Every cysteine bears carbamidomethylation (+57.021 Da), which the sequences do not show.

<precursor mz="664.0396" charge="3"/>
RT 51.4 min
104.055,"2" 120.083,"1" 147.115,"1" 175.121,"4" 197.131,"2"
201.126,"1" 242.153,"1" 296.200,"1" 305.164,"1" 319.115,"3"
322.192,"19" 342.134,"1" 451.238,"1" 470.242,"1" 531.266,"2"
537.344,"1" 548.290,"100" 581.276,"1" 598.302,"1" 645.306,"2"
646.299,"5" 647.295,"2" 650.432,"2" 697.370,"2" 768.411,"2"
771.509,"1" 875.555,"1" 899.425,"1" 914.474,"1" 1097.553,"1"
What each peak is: y1 +K at 147.12 | y4 +N[Deamidated]AH at 470.24 | y5 +Q at 598.30 | y6 +V at 697.37 | y7 +A at 768.41 | y10 +PTM at 1097.55 | b2 +VP at 197.13 | b3 +V at 296.20 | b5 +IQ at 537.34 | b6 +I at 650.43 | y5-NH3 at 581.28 | b9-H2O at 875.56 | immonium M at 104.06
Peptide candidates:
1. VPVIQIVGSPTMAVQN[Deamidated]AHK: probable
Chemical formula: C88H148N24O26S
Error: +12.7 ppm
Matched intensity: 11%
Bond coverage: 10 of 18
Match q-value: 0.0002
Residues whose order the peaks leave open: V1-P2, I4-Q5, V7-S9, P10-M12, N16-H18

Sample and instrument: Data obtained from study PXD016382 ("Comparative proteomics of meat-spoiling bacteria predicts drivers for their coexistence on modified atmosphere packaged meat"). Recorded for this sample: material: bacterial cells; medium: meat simulation medium; time: exponential growth phase. Protease for the digest: trypsin. Spectra from Q Exactive HF-X, fragmentation method HCD.